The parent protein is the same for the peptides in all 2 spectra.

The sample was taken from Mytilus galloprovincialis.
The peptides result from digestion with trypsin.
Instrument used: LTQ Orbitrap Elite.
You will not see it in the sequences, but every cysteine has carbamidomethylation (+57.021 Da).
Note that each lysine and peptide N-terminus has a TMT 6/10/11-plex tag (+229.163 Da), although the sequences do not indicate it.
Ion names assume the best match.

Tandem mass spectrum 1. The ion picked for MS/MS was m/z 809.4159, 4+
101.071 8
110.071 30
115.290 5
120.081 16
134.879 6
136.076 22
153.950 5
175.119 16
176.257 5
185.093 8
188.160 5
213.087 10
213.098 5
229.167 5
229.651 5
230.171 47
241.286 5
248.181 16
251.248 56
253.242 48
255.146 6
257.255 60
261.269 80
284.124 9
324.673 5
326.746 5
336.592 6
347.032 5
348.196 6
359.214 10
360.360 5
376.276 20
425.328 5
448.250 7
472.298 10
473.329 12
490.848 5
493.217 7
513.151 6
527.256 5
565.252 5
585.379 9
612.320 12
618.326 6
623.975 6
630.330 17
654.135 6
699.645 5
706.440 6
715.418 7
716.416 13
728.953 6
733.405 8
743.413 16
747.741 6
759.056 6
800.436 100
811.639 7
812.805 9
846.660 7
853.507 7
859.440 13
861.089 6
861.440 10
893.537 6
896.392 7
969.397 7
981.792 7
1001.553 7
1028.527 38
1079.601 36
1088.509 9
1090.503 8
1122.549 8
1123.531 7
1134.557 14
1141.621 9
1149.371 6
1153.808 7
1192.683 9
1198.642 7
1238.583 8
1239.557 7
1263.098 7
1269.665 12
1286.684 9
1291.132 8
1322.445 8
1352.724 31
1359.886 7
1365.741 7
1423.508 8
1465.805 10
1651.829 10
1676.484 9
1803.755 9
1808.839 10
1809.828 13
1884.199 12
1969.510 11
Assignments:
y1 +K	376.28
y2 +P	473.33
y5 +YTR	893.54
y7 +GE	1079.60
y8 +L	1192.68
y9 +C	1352.72
y10 +I	1465.81
y10++	733.41
b1 +E	359.21
b4 +PSS	630.33
b5 +L	743.41
b6 +G	800.44
b8 +PM	1028.53
b9 +I	1141.62
b10 +Q	1269.67
b4-H2O	612.32
a5	715.42
int PDA	284.12
immonium Q	101.07
immonium Y	136.08
intact tag	230.17
Possible sequences: {"EPSSLGPMIQPDACGICLGEYTRPK": 0.99}

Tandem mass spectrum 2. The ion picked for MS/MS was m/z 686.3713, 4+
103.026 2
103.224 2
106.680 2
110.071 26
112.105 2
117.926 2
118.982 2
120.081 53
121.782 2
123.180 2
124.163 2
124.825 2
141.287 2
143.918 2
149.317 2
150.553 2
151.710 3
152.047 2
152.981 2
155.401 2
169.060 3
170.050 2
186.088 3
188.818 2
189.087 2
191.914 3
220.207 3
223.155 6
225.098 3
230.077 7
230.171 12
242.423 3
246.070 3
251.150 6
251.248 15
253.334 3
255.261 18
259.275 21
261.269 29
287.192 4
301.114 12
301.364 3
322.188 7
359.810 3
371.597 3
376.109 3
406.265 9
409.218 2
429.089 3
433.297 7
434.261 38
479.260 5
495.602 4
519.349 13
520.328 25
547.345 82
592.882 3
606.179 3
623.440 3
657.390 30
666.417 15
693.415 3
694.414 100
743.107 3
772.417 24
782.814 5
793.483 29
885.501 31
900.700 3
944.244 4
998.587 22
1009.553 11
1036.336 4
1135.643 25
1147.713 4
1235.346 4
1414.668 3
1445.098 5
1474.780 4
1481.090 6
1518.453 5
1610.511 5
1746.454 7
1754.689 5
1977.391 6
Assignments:
y2 +GK	433.30
y3 +S	520.33
y4 +H	657.39
y5 +D	772.42
y6 +L	885.50
y7 +L	998.59
y8 +H	1135.64
b1 +G	287.19
b2 +F	434.26
b3 +I	547.35
b4 +F	694.41
b5 +V	793.48
b7 +TD	1009.55
a2	406.27
a3	519.35
a4	666.42
int NA	186.09
int IH-CO	223.16
int HS	225.10
int DN	230.08
int IH	251.15
int DNA	301.11
int AIH	322.19
int HLLD	479.26
immonium H	110.07
immonium F	120.08
intact tag	230.17
Possible sequences: {"GFIFVTDNANDAIHLLDHSGK": 0.99}

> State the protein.
Tripartite motif-containing protein 2/3 (MGAL_10B088142, A0A8B6EQ81).

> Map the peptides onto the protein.
EPSSLGPMIQPDACGICLGEYTRPK (5-29), GFIFVTDNANDAIHLLDHSGK (575-595).

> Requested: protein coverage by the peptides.
7% of the protein: 46 of 638 residues.